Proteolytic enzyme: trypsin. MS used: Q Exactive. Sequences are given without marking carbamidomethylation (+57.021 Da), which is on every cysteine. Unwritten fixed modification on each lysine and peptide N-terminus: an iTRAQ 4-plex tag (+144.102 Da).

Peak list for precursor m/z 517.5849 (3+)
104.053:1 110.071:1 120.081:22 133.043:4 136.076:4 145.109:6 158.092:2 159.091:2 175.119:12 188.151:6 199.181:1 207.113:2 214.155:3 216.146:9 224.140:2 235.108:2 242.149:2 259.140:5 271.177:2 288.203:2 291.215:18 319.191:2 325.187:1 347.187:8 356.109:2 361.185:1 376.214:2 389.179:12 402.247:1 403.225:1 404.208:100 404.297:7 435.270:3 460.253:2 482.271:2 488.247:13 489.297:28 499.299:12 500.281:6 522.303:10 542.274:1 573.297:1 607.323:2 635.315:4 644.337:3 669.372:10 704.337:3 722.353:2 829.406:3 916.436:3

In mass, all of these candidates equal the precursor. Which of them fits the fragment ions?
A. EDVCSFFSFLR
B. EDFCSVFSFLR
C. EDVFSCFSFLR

EDVFSCFSFLR, choice C.

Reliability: 0.99
Ions assigned: 120.081: immonium F | 133.043: immonium C(cam) | 145.109: whole tag | 158.092: y1-17 | 175.119: y1 | 271.177: y2-17 | 288.203: y2 | 361.185: a2 | 389.179: b2 | 435.270: y3 | 460.253: a3 | 488.247: b3 | 522.303: y4 | 607.323: a4 | 635.315: b4 | 669.372: y5 | 704.337: b5-18 | 722.353: b5 | 829.406: y6 | 916.436: y7